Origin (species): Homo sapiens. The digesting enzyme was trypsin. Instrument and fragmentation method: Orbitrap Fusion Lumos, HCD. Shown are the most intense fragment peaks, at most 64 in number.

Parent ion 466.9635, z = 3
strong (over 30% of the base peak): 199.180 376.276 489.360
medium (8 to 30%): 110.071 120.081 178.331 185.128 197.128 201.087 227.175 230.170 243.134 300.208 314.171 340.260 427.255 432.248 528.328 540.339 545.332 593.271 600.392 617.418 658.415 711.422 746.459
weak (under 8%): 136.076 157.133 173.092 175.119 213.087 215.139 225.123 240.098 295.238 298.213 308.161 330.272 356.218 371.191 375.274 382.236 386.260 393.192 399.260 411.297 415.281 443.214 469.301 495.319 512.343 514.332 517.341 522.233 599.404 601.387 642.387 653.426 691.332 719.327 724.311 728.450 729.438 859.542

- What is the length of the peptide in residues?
  Residues: 10.

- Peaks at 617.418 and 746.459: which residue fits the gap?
  The residue mass of glutamate (E) is 129.043, which matches the gap of 129.041.

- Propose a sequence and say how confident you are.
  ILLAELEQLK[TMT6plex]
Confidence in the match: 0.99

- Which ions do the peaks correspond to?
  376.276 (y1) | 489.360 (y2) | 199.180 (a2) | 230.170 (whole tag) | 314.171 (internal LAE) | 617.418 (y3) | 227.175 (b2) | 600.392 (y3-17) | 427.255 (internal LLAE) | 540.339 (b5) | 746.459 (y4) | 185.128 (internal LA) | 201.087 (internal AE) | 243.134 (internal EL) | 340.260 (b3) | 512.343 (a5) | 157.133 (internal LA-28) | 215.139 (internal EL-28) | 298.213 (internal LLA) | 443.214 (internal AELE) | 728.450 (y4-18) | 173.092 (internal AE-28) | 225.123 (internal EL-18) | 859.542 (y5) | 729.438 (y4-17) | 411.297 (b4) | 653.426 (b6) | 599.404 (y3-18) | 371.191 (internal LEQ)

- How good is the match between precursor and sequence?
  The computed m/z is 466.9638; the error is therefore -0.7 ppm.

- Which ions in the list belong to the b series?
  b2, b3, b4, b5 and b6.

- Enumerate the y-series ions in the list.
  y1, y2, y3, y4 and y5.